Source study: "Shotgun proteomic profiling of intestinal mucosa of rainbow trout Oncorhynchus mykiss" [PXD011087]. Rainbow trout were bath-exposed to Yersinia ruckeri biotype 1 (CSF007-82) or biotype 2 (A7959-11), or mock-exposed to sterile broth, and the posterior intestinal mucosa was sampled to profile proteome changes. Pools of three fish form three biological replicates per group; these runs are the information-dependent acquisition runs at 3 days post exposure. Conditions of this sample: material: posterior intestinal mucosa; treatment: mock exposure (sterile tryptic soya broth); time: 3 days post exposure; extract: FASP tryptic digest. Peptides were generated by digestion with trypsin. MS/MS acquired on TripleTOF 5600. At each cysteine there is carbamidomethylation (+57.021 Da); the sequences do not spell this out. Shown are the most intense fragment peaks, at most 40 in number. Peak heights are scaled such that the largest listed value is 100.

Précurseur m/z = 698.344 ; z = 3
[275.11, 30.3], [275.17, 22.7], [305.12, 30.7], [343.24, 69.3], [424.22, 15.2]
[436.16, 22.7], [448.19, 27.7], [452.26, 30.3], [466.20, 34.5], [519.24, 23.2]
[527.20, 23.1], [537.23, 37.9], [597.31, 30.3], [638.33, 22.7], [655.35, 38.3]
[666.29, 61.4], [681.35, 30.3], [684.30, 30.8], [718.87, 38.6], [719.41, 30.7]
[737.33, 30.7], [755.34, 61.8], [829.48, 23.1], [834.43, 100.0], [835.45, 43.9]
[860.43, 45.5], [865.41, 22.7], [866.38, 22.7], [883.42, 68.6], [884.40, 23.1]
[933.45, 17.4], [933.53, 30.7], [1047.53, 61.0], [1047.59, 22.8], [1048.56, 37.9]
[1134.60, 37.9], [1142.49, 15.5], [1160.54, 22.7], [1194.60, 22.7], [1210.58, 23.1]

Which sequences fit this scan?
EGAAHAFAQYNVDQFTPVK 0.99

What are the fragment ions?
343.24: y3 | 448.19: b5-H2O | 466.20: b5 | 519.24: b6-H2O | 537.23: b6 | 666.29: b7-H2O | 684.30: b7 | 719.41: y6 | 737.33: b8-H2O | 755.34: b8 | 834.43: y7 | 865.41: b9-H2O | 866.38: b9-NH3 | 883.42: b9 | 1047.53: y9 | 1142.49: b11-H2O | 1210.58: y10

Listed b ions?
b5, b6, b7, b8 and b9.

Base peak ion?
m/z 834.43 is due to y7, that is, the last 7 residues (DQFTPVK), charge 1+.

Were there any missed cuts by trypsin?
No site was missed.